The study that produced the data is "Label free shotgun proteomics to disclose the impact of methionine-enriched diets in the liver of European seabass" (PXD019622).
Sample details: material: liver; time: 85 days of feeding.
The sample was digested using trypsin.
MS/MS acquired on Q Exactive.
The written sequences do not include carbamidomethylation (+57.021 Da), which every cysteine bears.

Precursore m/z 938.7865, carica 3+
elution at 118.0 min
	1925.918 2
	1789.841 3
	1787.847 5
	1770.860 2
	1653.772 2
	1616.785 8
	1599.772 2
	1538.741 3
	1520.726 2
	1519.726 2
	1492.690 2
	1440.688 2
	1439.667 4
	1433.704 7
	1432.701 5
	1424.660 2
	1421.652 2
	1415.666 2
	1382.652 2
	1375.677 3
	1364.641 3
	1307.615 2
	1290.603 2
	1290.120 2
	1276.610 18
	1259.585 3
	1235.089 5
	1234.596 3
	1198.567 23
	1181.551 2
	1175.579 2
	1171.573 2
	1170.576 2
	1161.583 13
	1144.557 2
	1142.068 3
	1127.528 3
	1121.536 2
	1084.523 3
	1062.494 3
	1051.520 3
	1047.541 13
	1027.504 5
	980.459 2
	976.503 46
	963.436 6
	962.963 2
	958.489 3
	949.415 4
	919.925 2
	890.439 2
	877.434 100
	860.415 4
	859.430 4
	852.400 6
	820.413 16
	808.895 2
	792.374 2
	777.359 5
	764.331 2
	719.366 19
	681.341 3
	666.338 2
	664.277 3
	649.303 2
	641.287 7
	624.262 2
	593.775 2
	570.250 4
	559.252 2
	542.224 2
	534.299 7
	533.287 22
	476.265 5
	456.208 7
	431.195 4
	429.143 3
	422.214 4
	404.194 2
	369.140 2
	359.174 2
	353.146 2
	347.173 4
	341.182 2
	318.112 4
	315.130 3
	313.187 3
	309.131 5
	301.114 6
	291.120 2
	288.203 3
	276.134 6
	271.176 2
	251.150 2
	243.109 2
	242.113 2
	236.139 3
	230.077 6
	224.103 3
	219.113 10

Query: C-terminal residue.
Arginine (R)

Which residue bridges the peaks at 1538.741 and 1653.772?
The spacing of 115.031 matches aspartate (D), whose residue mass is 115.027.

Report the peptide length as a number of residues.
Peptide length = 27 residues.

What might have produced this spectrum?
AFQGEMIIHGNPSGVDNAVGTWGGMLR
Estimated confidence: 99%

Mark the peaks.
| m/z | ion |
|---|---|
| 288.203 | y2 |
| 476.265 | y4 |
| 533.287 | y5 |
| 719.366 | y6 |
| 820.413 | y7 |
| 877.434 | y8 |
| 976.503 | y9 |
| 1047.541 | y10 |
| 1161.583 | y11 |
| 1276.610 | y12 |
| 1375.677 | y13 |
| 1432.701 | y14 |
| 1519.726 | y15 |
| 1616.785 | y16 |
| 808.895 | y16^2 |
| 1787.847 | y18 |
| 962.963 | y19^2 |
| 1234.596 | y24^2 |
| 219.113 | b2 |
| 347.173 | b3 |
| 404.194 | b4 |
| 664.277 | b6 |
| 777.359 | b7 |
| 890.439 | b8 |
| 1027.504 | b9 |
| 1084.523 | b10 |
| 1198.567 | b11 |
| 1382.652 | b13 |
| 1439.667 | b14 |
| 1538.741 | b15 |
| 1653.772 | b16 |
| 919.925 | b18^2 |
| 271.176 | y2-NH3 |
| 859.430 | y8-H2O |
| 860.415 | y8-NH3 |
| 958.489 | y9-H2O |
| 1144.557 | y11-NH3 |
| 1259.585 | y12-NH3 |
| 1415.666 | y14-NH3 |
| 1599.772 | y16-NH3 |
| 1290.120 | y25-NH3^2 |
| 1181.551 | b11-NH3 |
| 1364.641 | b13-H2O |
| 1421.652 | b14-H2O |
| 1520.726 | b15-H2O |
| 1170.576 | a11 |
| 224.103 | internal PSG-H2O |
| 230.077 | internal DN |
| 242.113 | internal PSG |
| 251.150 | internal IH |
| 276.134 | internal FQ |
| 301.114 | internal DNA |
| 309.131 | internal HGN |
| 315.130 | internal QGE |
| 318.112 | internal GEM |
| 341.182 | internal PSGV |
| 359.174 | internal GGML |
| 422.214 | internal IHGN |
| 431.195 | internal GEMI |
| 456.208 | internal PSGVD |
| 570.250 | internal PSGVDN |
| 1171.573 | a11 iso1 |
| 1235.089 | y24^2 iso1 |
| 1433.704 | y14 iso1 |

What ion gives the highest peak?
Ion y8 is the peak at m/z 877.434: the last 8 residues (GTWGGMLR), charge 1+.

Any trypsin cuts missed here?
None.

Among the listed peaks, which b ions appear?
b2, b3, b4, b6, b7, b8, b9, b10, b11, b13, b14, b15, b16 and b18.